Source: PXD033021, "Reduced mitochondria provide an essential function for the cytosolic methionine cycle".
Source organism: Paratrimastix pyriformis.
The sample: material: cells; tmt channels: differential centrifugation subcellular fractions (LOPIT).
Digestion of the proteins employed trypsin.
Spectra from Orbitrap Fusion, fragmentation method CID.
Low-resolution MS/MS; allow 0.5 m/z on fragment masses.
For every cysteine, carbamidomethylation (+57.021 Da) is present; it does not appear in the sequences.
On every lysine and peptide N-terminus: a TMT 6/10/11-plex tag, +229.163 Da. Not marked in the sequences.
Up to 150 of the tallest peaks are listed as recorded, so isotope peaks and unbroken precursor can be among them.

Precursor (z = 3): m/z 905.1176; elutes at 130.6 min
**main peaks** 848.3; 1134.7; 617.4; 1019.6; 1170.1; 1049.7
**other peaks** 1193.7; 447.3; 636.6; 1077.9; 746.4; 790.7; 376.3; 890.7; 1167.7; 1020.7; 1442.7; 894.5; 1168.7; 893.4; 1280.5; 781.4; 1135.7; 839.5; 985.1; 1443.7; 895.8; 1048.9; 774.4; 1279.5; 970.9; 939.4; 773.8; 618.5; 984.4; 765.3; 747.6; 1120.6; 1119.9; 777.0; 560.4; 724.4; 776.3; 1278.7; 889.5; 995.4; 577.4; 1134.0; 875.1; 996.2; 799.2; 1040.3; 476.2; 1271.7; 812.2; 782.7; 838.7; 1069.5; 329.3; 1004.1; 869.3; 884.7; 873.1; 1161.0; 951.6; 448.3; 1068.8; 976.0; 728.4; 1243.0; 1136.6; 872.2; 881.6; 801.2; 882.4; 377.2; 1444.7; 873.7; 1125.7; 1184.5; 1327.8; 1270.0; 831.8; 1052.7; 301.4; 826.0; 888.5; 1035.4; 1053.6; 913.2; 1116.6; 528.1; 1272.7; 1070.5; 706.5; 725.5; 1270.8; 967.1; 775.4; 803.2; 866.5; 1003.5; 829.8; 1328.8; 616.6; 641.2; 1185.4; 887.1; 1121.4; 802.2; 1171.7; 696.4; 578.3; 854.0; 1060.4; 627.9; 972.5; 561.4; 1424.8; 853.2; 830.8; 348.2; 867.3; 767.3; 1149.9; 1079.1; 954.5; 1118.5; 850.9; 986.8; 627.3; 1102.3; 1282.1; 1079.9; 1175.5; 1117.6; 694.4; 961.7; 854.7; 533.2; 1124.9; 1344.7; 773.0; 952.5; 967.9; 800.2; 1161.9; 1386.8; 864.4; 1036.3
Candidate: VFTFGLGTDCDHDLCEGLAK
Match confidence: near certain, 99%
Modified residues: only the fixed ones; Chemical formula: C113[13C]8H187N27[15N]2O37S2; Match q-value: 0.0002; Taxon: Paratrimastix pyriformis; Measured neutral mass: 2712.331 Da
Assignments: b13++ = 848.3, y8+ = 1134.7, y4+ = 617.4, y7+ = 1019.6, y2+ = 447.3, y9++ = 636.6, b17++ = 1077.9, y5+ = 746.4, b12++ = 790.7, y1+ = 376.3, b9+ = 1167.7, y7+ M+1 = 1020.7, b11+ = 1442.7, b6+ = 894.5, b9+ M+1 = 1168.7, b5+ = 781.4, y8+ M+1 = 1135.7, b11+ M+1 = 1443.7, b16++ = 1048.9, y11++ = 773.8, y4+ M+1 = 618.5, y5+ M+1 = 747.6, b4+ = 724.4, y6-NH3+ = 889.5, b3+ = 577.4, b2+ = 476.2, y9+ = 1271.7, b1+ = 329.3, b7+ = 951.6, y1+ M+1 = 377.2, b10+ = 1327.8, b8+ = 1052.7, y6-H2O+ = 888.5, y8-H2O+ = 1116.6, y9+ M+1 = 1272.7, b4-H2O+ = 706.5, b4+ M+1 = 725.5, b10+ M+1 = 1328.8, b3+ M+1 = 578.3, y8-H2O+ M+1 = 1117.6, b7+ M+1 = 952.5